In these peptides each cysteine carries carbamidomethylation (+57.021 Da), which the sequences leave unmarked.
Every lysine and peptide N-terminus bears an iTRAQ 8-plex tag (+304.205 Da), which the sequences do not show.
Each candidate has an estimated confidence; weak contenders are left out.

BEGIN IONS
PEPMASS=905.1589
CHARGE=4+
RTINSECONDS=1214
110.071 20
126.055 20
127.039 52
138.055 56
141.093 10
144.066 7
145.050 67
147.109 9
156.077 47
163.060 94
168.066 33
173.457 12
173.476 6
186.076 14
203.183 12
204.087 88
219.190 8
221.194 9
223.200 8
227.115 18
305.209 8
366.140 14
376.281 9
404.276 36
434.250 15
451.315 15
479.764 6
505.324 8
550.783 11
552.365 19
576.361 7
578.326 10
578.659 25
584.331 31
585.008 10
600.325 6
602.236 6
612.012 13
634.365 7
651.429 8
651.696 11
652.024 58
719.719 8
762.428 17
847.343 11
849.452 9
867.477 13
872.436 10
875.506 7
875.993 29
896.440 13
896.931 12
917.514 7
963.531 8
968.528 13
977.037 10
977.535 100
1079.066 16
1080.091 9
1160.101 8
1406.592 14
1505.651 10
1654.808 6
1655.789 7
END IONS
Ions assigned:
y1 451.315
y2 552.365
y3 651.429
b1 434.250
b3 634.365
b4 762.428
b5 849.452
b7(2+) 550.783
b8(2+) 600.325
b6-H2O 968.528
HexNAc fragment 138.055
HexNAc fragment 144.066
HexNAc-2H2O 168.066
HexNAc-H2O 186.076
HexNAc 204.087
HexHexNAc 366.140
Y0(3+) 584.331
Y1(3+) 652.024
Y2(3+) 719.719
Y0(2+) 875.993
Y1(2+) 977.535
Y2(2+) 1079.066
Y3(2+) 1160.101
imm(H) 110.071
intact tag 305.209
Ranked matches:
* ESLQSHN(HexNAc2Hex9)VTK isolated at M+2 (confidence 90%)
Theoretical neutral mass: 3614.6176 Da; Explained intensity: 48%; Measured neutral mass: 3616.606 Da (M+2 peak); Order not fixed by the main ion series: S2-L3, H6-N7

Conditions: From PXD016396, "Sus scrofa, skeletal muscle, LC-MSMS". Sample source (organism): Sus scrofa domesticus. Conditions of this sample: run type: fraction series; strain: Duroc x Landrace x Large White crossbred; material: longissimus dorsi skeletal muscle; multiplexed diets: control (1.31% lysine), lysine deficiency (0.83% lysine), lysine rescue, pooled reference; fraction: 10. For digestion, trypsin was used. For these measurements the instrument was Orbitrap Fusion and fragmentation was done by HCD.